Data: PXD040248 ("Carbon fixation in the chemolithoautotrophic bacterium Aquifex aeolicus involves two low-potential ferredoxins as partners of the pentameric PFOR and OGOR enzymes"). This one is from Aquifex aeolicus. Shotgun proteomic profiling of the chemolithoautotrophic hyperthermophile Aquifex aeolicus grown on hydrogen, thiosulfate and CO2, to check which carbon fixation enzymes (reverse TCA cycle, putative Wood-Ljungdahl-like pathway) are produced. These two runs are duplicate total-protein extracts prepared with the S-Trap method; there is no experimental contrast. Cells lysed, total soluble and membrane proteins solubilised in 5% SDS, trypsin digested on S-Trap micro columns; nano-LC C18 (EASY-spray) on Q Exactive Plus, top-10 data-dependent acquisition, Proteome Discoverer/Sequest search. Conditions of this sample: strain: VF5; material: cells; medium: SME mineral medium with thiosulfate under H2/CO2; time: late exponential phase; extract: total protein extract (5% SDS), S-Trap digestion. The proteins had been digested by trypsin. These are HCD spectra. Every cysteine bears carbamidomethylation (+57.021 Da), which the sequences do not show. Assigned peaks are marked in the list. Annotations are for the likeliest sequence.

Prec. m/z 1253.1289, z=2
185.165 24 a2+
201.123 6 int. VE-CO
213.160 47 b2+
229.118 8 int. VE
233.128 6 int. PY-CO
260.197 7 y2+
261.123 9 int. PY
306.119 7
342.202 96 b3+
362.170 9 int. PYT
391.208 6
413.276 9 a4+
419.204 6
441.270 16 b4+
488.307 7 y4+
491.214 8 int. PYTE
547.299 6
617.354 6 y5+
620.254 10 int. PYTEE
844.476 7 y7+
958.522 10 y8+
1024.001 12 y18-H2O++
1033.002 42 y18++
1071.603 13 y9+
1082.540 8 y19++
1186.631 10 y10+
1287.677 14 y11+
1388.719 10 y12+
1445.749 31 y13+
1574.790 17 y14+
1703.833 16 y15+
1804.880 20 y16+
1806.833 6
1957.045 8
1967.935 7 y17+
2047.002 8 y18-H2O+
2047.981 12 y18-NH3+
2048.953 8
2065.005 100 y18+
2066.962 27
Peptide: IVEVPYTEEGTTDLNNLEEVLK 99%
Calculated monoisotopic mass: 2504.2534 Da | Mass error: -4.0 ppm | Intensity explained: 89% | Backbone bonds with an ion: 17 of 21 | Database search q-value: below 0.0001 | Protein: Probable glycine dehydrogenase (decarboxylating) subunit 1 (gcvPA, O67193) | Protein's organism: Aquifex aeolicus | Measured neutral mass: 2504.243 Da | Order not fixed by the main ion series: I1-V2, N16-L17, E19-V20, L21-K22